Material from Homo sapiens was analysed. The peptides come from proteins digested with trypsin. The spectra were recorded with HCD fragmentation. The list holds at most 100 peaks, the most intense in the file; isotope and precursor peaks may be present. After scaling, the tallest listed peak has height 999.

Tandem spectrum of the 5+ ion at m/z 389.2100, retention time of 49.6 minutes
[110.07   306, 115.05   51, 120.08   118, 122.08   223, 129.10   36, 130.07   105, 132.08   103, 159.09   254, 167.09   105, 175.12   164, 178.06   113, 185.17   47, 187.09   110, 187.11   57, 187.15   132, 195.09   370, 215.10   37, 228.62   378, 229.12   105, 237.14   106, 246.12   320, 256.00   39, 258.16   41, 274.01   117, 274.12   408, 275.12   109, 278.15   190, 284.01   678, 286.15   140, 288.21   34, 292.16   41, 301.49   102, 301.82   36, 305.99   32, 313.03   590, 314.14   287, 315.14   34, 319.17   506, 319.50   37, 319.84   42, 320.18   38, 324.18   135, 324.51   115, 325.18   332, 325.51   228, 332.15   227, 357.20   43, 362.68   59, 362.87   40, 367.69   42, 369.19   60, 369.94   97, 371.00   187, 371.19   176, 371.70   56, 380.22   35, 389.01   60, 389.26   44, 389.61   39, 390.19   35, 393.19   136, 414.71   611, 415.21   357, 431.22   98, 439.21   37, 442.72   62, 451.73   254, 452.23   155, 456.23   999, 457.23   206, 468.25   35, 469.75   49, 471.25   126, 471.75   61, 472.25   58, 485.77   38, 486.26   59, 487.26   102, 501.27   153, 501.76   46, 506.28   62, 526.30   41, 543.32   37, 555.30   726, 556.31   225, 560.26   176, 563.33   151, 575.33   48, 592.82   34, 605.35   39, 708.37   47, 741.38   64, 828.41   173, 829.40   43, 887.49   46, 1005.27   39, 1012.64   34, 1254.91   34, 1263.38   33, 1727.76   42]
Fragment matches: y1+ +R = 175.12, y3+ +GS = 319.17, y4+ +H = 456.23, y4++ = 228.62, y5+ +V = 555.30, y5++ = 278.15, y6+ +W = 741.38, y6++ = 371.19, y7+ +S = 828.41, y7++ = 414.71, y8++ +L = 471.25, b2+ +GH = 195.09, b3+ +H = 332.15, b4+ +V = 431.22, b5+ +E = 560.26, b8++ +KVD = 451.73, b8+++ = 301.49, b9++ +V = 501.27, y4-NH3+ = 439.21, y6-NH3++ = 362.68, b3-H2O+ = 314.14, b8-H2O++ = 442.72, a2+ = 167.09, internal VD-CO = 187.11, internal VD = 215.10, internal VE = 229.12, internal HV = 237.14, internal SW-CO = 246.12, internal SW = 274.12, internal HH = 275.12, immonium H = 110.07, immonium W = 159.09, b8+++ M+1 = 301.82, b3-H2O+ M+1 = 315.14, y3+ M+1 = 320.18, y6++ M+1 = 371.70, y7++ M+1 = 415.21, b8++ M+1 = 452.23, y4+ M+1 = 457.23, y8++ M+1 = 471.75, b9++ M+1 = 501.76, y5+ M+1 = 556.31
Candidate: GHHVEKVDVLSWVHGSR
Confidence: 0.99
Runners-up: none close
Mods: none; Protein's organism: Homo sapiens; Measured neutral mass: 1941.014 Da; Order not fixed by the main ion series: G1-H2, K6-D8, G15-S16